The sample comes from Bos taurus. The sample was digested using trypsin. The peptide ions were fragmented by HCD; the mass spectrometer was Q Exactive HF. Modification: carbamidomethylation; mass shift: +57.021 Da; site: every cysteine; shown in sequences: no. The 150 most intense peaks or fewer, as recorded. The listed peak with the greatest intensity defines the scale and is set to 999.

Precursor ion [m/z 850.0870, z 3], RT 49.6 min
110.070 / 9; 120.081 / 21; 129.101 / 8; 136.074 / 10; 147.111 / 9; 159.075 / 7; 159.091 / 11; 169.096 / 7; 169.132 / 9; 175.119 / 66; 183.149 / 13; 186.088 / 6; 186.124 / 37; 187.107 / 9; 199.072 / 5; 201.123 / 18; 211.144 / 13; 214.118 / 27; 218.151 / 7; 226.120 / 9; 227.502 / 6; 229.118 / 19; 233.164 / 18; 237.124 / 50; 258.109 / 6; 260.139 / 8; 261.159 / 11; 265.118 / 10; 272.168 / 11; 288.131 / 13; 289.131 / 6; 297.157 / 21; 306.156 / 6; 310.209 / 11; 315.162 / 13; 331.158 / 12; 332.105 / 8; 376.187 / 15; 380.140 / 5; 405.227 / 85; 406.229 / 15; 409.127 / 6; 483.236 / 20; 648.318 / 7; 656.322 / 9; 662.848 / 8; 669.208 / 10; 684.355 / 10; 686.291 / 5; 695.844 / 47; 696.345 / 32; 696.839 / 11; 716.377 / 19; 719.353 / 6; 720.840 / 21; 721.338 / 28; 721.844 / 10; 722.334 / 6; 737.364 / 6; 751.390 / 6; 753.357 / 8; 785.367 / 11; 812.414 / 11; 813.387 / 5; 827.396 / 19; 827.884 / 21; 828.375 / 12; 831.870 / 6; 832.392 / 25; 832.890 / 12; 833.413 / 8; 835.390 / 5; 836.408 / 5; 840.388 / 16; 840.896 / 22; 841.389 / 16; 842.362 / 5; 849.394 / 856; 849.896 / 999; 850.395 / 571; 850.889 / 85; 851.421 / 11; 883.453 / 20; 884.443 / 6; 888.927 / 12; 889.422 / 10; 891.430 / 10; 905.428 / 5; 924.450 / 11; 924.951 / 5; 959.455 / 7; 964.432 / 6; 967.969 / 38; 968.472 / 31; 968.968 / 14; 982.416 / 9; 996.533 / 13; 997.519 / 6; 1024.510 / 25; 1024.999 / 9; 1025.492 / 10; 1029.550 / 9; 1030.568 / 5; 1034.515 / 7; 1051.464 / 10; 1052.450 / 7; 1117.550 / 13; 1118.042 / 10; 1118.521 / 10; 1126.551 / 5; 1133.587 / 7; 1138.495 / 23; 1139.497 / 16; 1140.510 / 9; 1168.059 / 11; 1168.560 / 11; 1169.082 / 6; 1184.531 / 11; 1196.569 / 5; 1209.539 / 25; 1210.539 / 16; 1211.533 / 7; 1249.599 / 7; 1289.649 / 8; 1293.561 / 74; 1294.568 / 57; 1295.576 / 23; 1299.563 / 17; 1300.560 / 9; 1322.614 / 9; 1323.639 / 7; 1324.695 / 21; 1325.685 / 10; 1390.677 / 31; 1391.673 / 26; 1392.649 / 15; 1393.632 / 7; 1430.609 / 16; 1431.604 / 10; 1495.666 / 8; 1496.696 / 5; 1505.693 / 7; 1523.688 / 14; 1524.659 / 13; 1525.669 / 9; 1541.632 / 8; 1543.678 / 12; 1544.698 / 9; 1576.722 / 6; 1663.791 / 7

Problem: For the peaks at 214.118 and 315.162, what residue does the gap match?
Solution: The observed gap, 101.044, agrees with the residue mass of threonine (T), 101.048.

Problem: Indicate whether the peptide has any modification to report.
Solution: Negative.

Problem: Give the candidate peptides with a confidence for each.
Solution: NVTWISALSADPCHLAQHCLVR (prob. 99%)

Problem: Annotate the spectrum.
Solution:
m/z 175.119: y1
m/z 684.355: y5
m/z 812.414: y6
m/z 883.453: y7
m/z 996.533: y8
m/z 1133.587: y9
m/z 1390.677: y11
m/z 695.844: y11++
m/z 1505.693: y12
m/z 753.357: y12++
m/z 1576.722: y13
m/z 1663.791: y14
m/z 832.392: y14++
m/z 888.927: y15++
m/z 924.450: y16++
m/z 967.969: y17++
m/z 1024.510: y18++
m/z 1117.550: y19++
m/z 1168.059: y20++
m/z 214.118: b2
m/z 315.162: b3
m/z 833.413: b15++
m/z 959.455: y17-NH3++
m/z 297.157: b3-H2O
m/z 483.236: b4-H2O
m/z 186.124: a2
m/z 110.070: Imm-H
m/z 159.091: Imm-W
m/z 696.345: y11++ 13C
m/z 832.890: y14++ 13C
m/z 889.422: y15++ 13C
m/z 924.951: y16++ 13C
m/z 968.472: y17++ 13C
m/z 968.968: y17++ 13C2
m/z 1168.560: y20++ 13C
m/z 1391.673: y11 13C

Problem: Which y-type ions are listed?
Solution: y1, y5, y6, y7, y8, y9, y11, y12, y13, y14, y15, y16, y17, y18, y19 and y20.